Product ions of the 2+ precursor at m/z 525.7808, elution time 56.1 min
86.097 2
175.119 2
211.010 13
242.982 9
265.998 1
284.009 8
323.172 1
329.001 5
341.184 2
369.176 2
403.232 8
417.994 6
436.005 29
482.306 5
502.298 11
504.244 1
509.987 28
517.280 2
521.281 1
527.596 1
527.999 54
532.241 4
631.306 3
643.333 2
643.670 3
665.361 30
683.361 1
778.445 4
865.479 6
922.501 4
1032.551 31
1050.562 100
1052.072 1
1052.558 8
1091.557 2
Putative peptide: QGSIYVLDR
Confidence: 0.99
Also possible: none
Chemical formula: C46H75N13O15; Theoretical neutral mass: 1049.5506 Da; Precursor error: -3.3 ppm; Bonds covered: 7 of 8; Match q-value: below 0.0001
Labelled peaks: 86.10 -> imm. L/I; 175.12 -> y1; 369.18 -> b4-NH3; 403.23 -> y3; 502.30 -> y4; 532.24 -> b5-NH3; 631.31 -> b6-NH3; 665.36 -> y5; 778.45 -> y6; 865.48 -> y7; 922.50 -> y8; 1050.56 -> precursor

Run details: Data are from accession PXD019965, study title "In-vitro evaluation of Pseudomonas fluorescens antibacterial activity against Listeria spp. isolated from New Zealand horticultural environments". Sample origin: Pseudomonas fluorescens. Experimental condition: material: cells; medium: BHI broth; time: 24 h growth; extract: whole-cell lysate, tryptic digest. The sample was digested using trypsin. Acquisition instrument: TripleTOF 6600.